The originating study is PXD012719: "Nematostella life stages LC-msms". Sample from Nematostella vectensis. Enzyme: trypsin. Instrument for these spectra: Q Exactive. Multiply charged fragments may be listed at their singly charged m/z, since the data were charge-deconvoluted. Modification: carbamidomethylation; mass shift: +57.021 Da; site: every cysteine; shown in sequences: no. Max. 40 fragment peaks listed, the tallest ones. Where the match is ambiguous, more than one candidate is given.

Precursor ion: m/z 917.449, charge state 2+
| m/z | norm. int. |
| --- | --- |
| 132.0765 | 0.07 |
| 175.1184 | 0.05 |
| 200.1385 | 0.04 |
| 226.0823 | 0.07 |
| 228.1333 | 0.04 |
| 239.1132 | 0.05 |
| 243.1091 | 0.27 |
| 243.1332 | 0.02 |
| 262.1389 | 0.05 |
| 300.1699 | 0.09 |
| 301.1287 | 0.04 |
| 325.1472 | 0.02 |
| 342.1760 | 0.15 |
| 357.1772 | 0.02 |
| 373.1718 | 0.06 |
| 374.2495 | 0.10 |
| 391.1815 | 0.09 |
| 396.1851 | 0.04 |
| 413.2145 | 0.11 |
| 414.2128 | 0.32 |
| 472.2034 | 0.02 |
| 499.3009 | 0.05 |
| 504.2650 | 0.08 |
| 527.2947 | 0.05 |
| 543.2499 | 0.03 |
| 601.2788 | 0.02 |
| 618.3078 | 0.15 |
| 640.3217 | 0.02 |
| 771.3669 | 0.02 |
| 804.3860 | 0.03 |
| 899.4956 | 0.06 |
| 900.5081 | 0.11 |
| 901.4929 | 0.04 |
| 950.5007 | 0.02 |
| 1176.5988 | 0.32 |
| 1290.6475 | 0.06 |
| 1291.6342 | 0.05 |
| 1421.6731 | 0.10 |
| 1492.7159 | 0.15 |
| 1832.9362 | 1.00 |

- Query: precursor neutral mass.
  1832.883 Da, i.e. (m/z − 1.00728) × 2.

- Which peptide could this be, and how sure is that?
  NQVAMNPENTVFDAKR, probability 0.99

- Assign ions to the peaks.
  175.1184  y(1)
226.0823  b(2)-17
243.1091  b(2)
325.1472  b(3)-17
342.1760  b(3)
374.2495  y(3)
396.1851  b(4)-17
413.2145  b(4)
950.5007  y(8)
1176.5988  y(10)
1290.6475  y(11)
1421.6731  y(12)
1492.7159  y(13)

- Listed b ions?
  b2, b3 and b4.